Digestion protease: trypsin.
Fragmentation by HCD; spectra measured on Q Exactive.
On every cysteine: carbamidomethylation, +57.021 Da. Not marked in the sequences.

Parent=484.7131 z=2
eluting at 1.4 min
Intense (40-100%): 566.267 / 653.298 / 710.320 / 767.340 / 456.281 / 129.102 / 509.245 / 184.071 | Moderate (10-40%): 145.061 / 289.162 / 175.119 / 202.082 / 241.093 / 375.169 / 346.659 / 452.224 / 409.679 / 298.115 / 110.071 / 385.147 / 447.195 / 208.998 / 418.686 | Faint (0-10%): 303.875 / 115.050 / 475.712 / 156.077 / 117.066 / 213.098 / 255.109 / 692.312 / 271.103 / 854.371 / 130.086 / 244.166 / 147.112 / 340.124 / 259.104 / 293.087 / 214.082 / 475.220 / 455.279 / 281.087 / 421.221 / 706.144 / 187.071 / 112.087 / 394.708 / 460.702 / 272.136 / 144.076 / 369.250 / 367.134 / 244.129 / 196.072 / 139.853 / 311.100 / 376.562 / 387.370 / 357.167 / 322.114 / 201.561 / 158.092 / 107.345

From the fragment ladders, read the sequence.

For precursor m/z 484.7131 and charge 2+: neutral mass 967.412 Da.

y series, reading in from the C-terminus, initial value water plus a proton (19.018):
y1 175.119: +156.101 = R
y? 289.162: +114.043 = tentatively N, or G + G
y? 452.224: +163.062 = Y
y? 509.245: +57.021 = G
y? 566.267: +57.022 = G
y? 653.298: +87.031 = S
y? 710.320: +57.022 = G
y? 767.340: +57.020 = G
y? 854.371: +87.031 = S
MH+ - last y ion: 114.05 = tentatively N, or G + G

b series, read from the N-terminus, beginning at a proton (1.007):
b? 115.050: +114.043 = tentatively N, or G + G
b? 202.082: +87.032 = S
b? 259.104: +57.022 = G

What the steps support is {114.043}SGGSGGY{114.043}R; they leave the rest open.

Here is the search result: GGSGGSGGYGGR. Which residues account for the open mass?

The gap of 114.043 is GG, calculated 114.043.
The gap of 114.043 is GG, calculated 114.043.
Whole peptide: calculated 967.411 Da, measured 967.412.

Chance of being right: 0.99
Matched peaks:
ion	m/z
y1	175.119
y3	289.162
y4	452.224
y5	509.245
y6	566.267
y7	653.298
y8	710.320
y9	767.340
y10	854.371
b2	115.050
b3	202.082
b4	259.104
y1-NH3	158.092
y3-NH3	272.136
y8-H2O	692.312
y8-H2O^2	346.659
y9-H2O^2	375.169
y10-H2O^2	418.686
y11-H2O^2	447.195
b3-H2O	184.071
b4-H2O	241.093
b5-H2O	298.115
b6-H2O	385.147
internal GS-CO	117.066
internal GS	145.061
immonium R-NH3	112.087